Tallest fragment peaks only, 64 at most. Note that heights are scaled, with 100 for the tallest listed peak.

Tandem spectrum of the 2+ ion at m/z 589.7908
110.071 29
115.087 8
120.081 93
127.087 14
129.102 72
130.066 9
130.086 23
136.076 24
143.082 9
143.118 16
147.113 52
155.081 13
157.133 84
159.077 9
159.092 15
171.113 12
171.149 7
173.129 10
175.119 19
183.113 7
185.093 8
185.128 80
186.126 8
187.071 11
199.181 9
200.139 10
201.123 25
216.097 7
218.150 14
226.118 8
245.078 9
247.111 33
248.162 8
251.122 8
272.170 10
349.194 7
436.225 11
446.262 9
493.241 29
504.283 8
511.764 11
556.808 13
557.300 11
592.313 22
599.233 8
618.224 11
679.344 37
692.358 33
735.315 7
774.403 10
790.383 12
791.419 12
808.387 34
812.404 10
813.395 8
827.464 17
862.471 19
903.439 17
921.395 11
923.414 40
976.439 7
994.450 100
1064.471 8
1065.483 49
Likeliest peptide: LAADESVGSMAK (almost certain)
PTMs: none
Molecular formula: C48H83N13O19S
Calculated mass: 1177.5649 Da
Intensity explained: 56%
Bond coverage: 11 of 11
Observed mass: 1177.567 Da
Peptide ends: one end was not made by the enzyme
Order not fixed by the main ion series: none
Peak labels:
* 147.113 = y1
* 218.150 = y2
* 349.194 = y3
* 436.225 = y4
* 493.241 = y5
* 592.313 = y6
* 679.344 = y7
* 808.387 = y8
* 923.414 = y9
* 994.450 = y10
* 1065.483 = y11
* 185.128 = b2
* 129.102 = y1-H2O
* 130.086 = y1-NH3
* 200.139 = y2-H2O
* 201.123 = y2-NH3
* 790.383 = y8-H2O
* 976.439 = y10-H2O
* 157.133 = a2
* 115.087 = int. AA-CO
* 143.082 = int. AA
* 159.077 = int. AD-CO
* 187.071 = int. AD
* 245.078 = int. DE

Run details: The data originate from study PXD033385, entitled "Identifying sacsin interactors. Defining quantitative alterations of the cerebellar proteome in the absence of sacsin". The study's record names Homo sapiens and Mus musculus. Conditions of this sample: strain: C57BL/6; material: cerebellum; genotype: wild type; extract: whole tissue lysate (8 M urea); method: Orbitrap Exploris 480. Digestion: trypsin. For these spectra the fragmentation method was HCD.